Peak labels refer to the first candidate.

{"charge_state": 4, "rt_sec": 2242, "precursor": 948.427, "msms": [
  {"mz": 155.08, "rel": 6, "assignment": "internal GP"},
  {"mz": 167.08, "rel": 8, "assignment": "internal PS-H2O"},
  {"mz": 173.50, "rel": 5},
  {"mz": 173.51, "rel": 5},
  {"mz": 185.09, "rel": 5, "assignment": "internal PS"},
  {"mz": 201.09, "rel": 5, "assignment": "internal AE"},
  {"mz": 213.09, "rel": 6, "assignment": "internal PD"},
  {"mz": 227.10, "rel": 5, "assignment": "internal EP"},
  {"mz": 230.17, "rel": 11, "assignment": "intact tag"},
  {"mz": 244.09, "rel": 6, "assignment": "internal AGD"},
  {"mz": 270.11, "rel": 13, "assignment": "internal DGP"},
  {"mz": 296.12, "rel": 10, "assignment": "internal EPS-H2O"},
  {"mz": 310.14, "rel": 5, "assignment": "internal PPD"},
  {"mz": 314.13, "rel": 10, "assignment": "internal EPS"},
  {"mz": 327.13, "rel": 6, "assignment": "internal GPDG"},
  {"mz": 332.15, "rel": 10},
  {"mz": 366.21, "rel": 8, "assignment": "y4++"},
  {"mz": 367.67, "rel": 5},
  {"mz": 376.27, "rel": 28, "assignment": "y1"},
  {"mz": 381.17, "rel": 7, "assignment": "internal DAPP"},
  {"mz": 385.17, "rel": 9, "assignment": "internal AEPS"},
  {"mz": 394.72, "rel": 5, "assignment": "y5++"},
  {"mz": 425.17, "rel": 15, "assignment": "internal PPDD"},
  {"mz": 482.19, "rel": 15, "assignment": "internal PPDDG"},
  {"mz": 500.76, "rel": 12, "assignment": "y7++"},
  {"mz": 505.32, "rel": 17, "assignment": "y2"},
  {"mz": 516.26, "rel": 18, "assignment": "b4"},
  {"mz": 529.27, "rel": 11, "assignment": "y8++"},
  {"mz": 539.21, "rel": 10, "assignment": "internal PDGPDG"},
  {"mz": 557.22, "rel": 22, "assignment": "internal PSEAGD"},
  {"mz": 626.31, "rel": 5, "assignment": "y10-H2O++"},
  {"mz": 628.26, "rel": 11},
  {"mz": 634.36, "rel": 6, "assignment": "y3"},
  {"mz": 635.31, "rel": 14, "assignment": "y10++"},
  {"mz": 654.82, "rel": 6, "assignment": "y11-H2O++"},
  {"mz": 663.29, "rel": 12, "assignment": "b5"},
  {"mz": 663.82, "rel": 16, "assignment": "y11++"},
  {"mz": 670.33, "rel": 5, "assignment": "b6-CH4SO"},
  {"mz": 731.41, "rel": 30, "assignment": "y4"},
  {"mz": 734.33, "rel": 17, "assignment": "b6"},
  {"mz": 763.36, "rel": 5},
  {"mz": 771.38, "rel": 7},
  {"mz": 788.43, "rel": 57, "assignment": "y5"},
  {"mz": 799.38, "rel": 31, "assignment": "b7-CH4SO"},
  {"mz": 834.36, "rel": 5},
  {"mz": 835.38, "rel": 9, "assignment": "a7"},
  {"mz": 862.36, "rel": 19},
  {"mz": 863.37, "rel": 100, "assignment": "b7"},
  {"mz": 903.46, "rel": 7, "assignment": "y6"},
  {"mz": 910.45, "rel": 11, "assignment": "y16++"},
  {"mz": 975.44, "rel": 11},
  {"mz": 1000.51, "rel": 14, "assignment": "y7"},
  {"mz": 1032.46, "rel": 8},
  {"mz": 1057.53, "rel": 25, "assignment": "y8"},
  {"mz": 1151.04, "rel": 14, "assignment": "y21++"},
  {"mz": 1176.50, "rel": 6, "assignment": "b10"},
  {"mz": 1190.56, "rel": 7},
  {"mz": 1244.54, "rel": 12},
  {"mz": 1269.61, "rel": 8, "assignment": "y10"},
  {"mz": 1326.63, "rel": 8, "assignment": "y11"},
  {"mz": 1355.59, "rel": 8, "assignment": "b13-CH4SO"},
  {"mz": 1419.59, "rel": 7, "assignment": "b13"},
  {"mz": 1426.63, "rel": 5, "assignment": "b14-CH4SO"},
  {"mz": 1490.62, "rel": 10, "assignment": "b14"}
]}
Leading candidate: (tmt)-GGGDM(ox)AEPSEAGDAPPDDGPPGELGPDGPDGPEEK(tmt)
How sure: 0.99
Mods: a TMT 6/10/11-plex tag on the N-terminus, oxidation on M5 and a TMT 6/10/11-plex tag on K35
Molecular formula: C152[13C]8H242N38[15N]2O64S
Calculated mass: 3789.6841 Da
Matched intensity: 86%
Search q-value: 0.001
Protein match: U1 small nuclear ribonucleoprotein 70 kDa (SNRNP70, P08621)
Position in protein: 312-346
Protein's organism: Homo sapiens
Measured neutral mass: 3789.679 Da
Peptide ends: one end was not made by the enzyme
Order not shown by the fragments: G1-D4, P8-E10, A11-D13, P15-G19, P20-L24, P26-D27

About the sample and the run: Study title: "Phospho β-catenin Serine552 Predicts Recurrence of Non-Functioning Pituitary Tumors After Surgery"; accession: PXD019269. The specimen is from Homo sapiens. Phosphoproteomic comparison of non-functioning pituitary neuroendocrine tumours grouped as non-invasive/non-recurrent, invasive and recurrent, aiming to find phosphorylation markers of recurrence after surgery. Tumour lysates were pooled per subgroup, TMT 4-plex labelled, combined, fractionated into 12 fractions and each fraction run in duplicate. Recorded for this sample: material: pituitary tumour tissue; clinical group: non-functioning pituitary tumour; extract: TiO2 phosphopeptide enrichment; tmt channels: non-invasive/non-recurrent (126), invasive (127, 129), recurrent (130); fraction: bRPLC fraction 12. Proteins were proteolysed with trypsin. How were the spectra acquired? On LTQ Orbitrap, using HCD.